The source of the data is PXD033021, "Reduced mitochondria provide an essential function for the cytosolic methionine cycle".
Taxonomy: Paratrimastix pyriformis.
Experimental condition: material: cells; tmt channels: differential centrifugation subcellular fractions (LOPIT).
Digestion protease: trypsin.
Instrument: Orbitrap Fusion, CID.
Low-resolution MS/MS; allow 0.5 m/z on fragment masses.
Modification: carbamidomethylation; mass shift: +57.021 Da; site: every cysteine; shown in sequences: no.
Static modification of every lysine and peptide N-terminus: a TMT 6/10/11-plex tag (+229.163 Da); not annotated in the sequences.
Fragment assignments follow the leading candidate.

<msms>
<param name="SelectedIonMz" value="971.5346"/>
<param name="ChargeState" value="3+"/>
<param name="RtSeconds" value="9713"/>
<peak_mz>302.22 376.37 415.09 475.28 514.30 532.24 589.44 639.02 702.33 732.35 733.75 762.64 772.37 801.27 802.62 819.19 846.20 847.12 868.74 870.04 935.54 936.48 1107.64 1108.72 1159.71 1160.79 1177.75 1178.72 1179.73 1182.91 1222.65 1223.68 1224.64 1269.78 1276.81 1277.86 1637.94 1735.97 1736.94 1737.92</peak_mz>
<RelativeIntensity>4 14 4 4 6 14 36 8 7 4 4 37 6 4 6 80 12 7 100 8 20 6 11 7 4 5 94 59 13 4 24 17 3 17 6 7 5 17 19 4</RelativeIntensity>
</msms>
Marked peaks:
y_1+: 376.37
y_2+: 475.28
y_9+: 1177.75
y_9++: 589.44
y_10+: 1276.81
y_10++: 639.02
y_14++: 846.20
b_5+: 772.37
b_6+: 935.54
b_8+: 1107.64
b_9+: 1222.65
b_12++: 762.64
b_13++: 819.19
b_14+: 1735.97
b_14++: 868.74
y_3-H2O+: 514.30
y_9-H2O+: 1159.71
y_9-NH3+: 1160.79
b_6+ isotope: 936.48
b_8+ isotope: 1108.72
y_9+ isotope: 1178.72
b_9+ isotope: 1223.68
b_14+ isotope: 1736.94
Interpretation: SVQDLYTADPFGLVPYANSLGVK (confidence 0.99)
Mods: only the fixed ones
Molecular formula: C129[13C]8H212N28[15N]2O39
Monoisotopic mass: 2911.5737 Da
Backbone bonds with an ion: 9 of 22
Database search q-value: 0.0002
Source protein: G domain-containing protein (PAPYR_382, A0ABQ8UYD6)
Location: 85-107
Species: Paratrimastix pyriformis
Measured neutral mass: 2911.582 Da